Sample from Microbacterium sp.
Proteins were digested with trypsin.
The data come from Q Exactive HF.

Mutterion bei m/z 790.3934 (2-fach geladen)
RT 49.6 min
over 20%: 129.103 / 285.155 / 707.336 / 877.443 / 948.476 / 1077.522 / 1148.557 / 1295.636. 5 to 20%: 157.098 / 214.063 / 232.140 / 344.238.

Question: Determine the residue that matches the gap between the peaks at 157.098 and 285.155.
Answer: The gap equals 128.057 and corresponds to glutamine (Q), which has a residue mass of 128.059.

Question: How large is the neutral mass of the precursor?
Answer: 1578.772 Da, the result of (m/z minus 1.00728) times 2.

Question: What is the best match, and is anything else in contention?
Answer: GVQFAEAGLTSSAEGR
Match confidence: 0.99
Could also be: none found

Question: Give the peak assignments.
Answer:
129.103 a2
157.098 b2
232.140 y2
285.155 b3
707.336 y7
877.443 y9
948.476 y10
1077.522 y11
1148.557 b12
1295.636 y13

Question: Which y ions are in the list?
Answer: y2, y7, y9, y10, y11 and y13.

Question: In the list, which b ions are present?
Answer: b2, b3 and b12.

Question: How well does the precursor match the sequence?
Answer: Against the calculated m/z of 790.3892, the error is +5.3 ppm.